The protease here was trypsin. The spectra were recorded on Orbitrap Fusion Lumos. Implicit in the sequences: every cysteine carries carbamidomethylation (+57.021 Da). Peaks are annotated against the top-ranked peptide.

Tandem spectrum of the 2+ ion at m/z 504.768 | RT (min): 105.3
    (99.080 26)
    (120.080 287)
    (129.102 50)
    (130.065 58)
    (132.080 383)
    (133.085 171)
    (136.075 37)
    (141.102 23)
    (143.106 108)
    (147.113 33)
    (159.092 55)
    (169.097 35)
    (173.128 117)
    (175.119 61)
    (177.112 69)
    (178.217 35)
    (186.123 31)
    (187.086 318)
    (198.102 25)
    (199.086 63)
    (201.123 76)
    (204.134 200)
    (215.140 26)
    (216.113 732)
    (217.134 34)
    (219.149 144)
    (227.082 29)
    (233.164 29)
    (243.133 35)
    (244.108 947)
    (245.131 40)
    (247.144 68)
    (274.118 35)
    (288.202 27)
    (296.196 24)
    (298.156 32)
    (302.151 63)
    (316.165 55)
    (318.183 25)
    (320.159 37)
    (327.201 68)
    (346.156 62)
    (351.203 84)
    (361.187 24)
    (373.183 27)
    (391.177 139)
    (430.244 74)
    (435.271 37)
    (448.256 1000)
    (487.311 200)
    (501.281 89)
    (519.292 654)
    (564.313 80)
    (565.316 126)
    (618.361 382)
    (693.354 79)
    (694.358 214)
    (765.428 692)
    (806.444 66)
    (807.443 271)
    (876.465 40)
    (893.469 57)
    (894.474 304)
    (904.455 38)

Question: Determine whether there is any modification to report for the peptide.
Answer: No, there is none to report.

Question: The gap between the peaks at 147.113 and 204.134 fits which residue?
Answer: They sit 57.021 apart, and that matches glycine (G) (residue mass 57.021).

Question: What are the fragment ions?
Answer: [(147.113, "y1 +K"), (204.134, "y2 +G"), (351.203, "y3 +F"), (448.256, "y4 +P"), (519.292, "y5 +A"), (618.361, "y6 +V"), (765.428, "y7 +F"), (244.108, "b2 +GW"), (391.177, "b3 +F"), (129.102, "y1-18"), (186.123, "y2-18"), (430.244, "y4-18"), (216.113, "a2"), (141.102, "int. AP-28"), (169.097, "int. AP"), (219.149, "int. FV-28"), (247.144, "int. FV"), (302.151, "int. PFG"), (316.165, "int. APF"), (318.183, "int. FVA"), (120.080, "Imm-F"), (159.092, "Imm-W")]

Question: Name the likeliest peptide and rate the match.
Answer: GWFVAPFGK (confidence 99%)
Probable second peptide in the scan: LSLEEFIR, 2+, precursor 503.78. Ions: y1 175.119, b2 201.123, y2 288.202, y3 435.271, y4 564.313, y5 693.354, y6 806.444, y7 893.469